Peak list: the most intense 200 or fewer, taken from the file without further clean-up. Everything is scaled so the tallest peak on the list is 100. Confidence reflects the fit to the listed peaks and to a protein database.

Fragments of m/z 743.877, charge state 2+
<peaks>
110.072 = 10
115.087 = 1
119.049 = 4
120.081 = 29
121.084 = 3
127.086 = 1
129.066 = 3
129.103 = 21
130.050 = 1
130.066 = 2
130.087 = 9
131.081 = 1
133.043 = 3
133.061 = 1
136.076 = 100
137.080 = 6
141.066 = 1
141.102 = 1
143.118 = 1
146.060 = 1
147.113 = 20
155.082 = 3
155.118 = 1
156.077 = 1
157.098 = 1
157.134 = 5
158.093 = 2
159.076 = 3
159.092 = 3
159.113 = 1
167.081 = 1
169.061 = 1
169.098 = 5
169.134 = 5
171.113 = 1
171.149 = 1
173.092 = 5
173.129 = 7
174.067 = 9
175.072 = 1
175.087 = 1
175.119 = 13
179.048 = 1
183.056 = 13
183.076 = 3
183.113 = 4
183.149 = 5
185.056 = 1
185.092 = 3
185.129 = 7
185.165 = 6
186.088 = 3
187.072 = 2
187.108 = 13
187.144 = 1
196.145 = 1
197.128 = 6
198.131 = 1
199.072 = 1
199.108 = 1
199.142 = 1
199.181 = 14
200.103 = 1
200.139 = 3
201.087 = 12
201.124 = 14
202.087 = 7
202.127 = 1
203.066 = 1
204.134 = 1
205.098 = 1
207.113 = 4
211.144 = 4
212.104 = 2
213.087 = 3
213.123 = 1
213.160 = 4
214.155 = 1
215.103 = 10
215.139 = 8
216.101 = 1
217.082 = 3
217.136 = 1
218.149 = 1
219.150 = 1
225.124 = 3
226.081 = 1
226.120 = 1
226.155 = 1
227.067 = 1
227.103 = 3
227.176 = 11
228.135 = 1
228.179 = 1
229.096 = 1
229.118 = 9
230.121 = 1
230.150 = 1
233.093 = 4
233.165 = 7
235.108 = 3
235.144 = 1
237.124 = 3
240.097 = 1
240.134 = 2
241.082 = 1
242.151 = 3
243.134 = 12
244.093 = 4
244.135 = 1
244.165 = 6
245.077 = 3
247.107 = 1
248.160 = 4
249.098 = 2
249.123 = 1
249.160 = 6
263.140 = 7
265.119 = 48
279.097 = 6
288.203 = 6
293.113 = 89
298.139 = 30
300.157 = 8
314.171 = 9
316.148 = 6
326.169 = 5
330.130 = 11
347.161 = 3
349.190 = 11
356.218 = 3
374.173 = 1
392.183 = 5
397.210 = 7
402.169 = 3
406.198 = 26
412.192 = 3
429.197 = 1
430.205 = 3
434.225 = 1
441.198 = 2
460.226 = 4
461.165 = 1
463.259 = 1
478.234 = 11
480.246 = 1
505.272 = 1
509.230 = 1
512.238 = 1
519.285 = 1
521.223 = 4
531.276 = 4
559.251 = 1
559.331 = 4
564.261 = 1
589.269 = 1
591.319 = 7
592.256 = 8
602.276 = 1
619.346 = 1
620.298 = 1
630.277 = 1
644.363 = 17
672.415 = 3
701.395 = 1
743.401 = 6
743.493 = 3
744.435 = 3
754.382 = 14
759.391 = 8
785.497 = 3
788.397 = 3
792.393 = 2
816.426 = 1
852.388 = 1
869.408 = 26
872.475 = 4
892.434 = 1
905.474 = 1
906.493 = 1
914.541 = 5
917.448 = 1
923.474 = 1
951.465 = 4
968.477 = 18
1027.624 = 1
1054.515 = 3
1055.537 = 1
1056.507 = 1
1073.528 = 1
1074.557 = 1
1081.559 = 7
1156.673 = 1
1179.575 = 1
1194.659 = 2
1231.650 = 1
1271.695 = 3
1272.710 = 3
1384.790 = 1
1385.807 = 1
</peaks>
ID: YELLVN[Deamidated]YIEAMK
Match confidence: confident, 99%
Mods: deamidation on N6
Chemical formula: C69H107N13O21S
Calculated mass: 1485.7425 Da
Intensity explained: 51%
Protein match: Glutathione S-transferase GST omega1 (SFRICE010915.2, A0A2H1WH63)
Residues: 196-207
Order taken from the database: Y1-E2, A10-M11
Peak labels: imm. Y (136.076) | b2+ (293.113) | a2+ (265.119) | y7+ (869.408) | b3+ (406.198) | y1-H2O+ (129.103) | y1+ (147.113) | y8+ (968.477) | int. LL-CO (199.181) | y6+ (754.382) | int. VN[Deamidated]-CO (187.108) | int. EA (201.087) | int. EL (243.134) | int. LL (227.176) | y4+ (478.234) | y3+ (349.190) | int. VN[Deamidated] (215.103) | int. IEA (314.171) | y1-NH3+ (130.087) | int. EL-CO (215.139) | y5+ (591.319) | y9+ (1081.559) | int. N[Deamidated]Y (279.097) | int. LV-CO (185.165) | imm. Y iso1 (137.080) | int. N[Deamidated]YI (392.183) | int. EA-CO (173.092) | int. LV (213.160) | int. N[Deamidated]YIE (521.223) | y4-H2O+ (460.226) | int. ELL (356.218) | int. EA-H2O (183.076) | int. EL-H2O (225.124) | int. EL iso1 (244.135) | int. LL iso1 (228.179) | y7-NH3+ (852.388) | b4+ (519.285)

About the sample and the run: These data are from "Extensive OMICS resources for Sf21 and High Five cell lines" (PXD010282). The study covers Spodoptera frugiperda and Trichoplusia ni. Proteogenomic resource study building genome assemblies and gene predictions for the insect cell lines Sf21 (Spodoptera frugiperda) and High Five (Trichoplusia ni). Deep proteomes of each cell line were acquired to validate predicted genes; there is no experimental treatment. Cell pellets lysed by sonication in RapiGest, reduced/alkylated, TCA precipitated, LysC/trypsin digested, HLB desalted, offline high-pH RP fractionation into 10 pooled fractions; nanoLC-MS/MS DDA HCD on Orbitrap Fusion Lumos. Conditions of this sample: strain: Sf21; material: cells; extract: tryptic peptides, high pH reversed-phase prefractionated; method: MaxQuant Andromeda peak list, HCD FTMS. Digestion was done with trypsin. The software merged each recognised isotope cluster into one peak at charge 1.